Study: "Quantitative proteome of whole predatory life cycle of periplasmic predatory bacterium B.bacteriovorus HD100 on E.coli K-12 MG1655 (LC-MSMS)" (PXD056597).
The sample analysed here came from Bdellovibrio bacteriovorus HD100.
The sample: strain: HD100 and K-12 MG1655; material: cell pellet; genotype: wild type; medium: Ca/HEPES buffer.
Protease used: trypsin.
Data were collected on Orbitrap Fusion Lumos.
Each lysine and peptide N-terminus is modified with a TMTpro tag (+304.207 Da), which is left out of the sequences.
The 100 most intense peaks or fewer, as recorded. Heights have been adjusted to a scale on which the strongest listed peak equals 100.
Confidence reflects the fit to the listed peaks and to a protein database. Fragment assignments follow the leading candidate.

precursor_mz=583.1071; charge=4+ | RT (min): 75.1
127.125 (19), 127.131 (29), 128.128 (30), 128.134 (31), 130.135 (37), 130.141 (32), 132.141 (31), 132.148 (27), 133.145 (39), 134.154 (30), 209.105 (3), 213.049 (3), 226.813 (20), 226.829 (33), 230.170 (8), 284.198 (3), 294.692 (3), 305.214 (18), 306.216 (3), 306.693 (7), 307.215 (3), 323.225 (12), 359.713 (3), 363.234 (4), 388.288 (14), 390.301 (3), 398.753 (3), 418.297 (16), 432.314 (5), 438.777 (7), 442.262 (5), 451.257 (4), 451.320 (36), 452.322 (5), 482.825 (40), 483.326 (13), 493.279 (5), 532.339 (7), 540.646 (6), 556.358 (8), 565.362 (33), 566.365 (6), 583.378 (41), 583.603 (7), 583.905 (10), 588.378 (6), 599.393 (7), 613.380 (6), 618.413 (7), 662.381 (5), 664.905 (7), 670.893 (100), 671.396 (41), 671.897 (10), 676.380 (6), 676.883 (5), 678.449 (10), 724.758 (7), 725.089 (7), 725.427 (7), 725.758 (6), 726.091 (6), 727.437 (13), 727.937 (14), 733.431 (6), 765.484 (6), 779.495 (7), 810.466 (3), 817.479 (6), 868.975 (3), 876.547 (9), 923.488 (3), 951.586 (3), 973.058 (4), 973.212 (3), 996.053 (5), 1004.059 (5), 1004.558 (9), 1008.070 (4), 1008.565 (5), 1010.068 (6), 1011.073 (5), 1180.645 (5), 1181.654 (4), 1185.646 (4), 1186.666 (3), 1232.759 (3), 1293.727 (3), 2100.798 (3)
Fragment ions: 451.320 is y1+ | 565.362 is y2+ | 678.449 is y3+ | 779.495 is y4+ | 876.547 is y5+ | 438.777 is y5++ | 418.297 is b1+ | 532.339 is b2+ | 482.825 is b3++ | 556.358 is b4++ | 613.380 is b5++ | 670.893 is b6++ | 727.437 is b7++ | 662.381 is b6-NH3++ | 817.479 is b9-H2O++ | 390.301 is a1+ | 305.214 is tag ion | 127.125 is reporter | 127.131 is reporter | 128.128 is reporter | 128.134 is reporter | 130.135 is reporter | 130.141 is reporter | 132.141 is reporter | 132.148 is reporter | 133.145 is reporter | 134.154 is reporter | 306.216 is tag ion isotope | 452.322 is y1+ isotope | 483.326 is b3++ isotope | 566.365 is y2+ isotope | 671.396 is b6++ isotope | 671.897 is b6++ 2nd isotope | 727.937 is b7++ isotope
Suggested sequence: LNKFNDLPTLNK 0.99
Mods: only the fixed ones
Elemental formula: C88[13C]21H180N20[15N]6O28
Theoretical neutral mass: 2328.3987 Da
Cleavages seen: 11 of 11
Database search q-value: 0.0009
Protein match: 2-oxoadipate dioxygenase/decarboxylase (Bd2420, Q6MKH3)
Protein positions: 172-183
Protein's organism: Bdellovibrio bacteriovorus
Observed mass: 2328.399 Da
Stretches of unproven order: none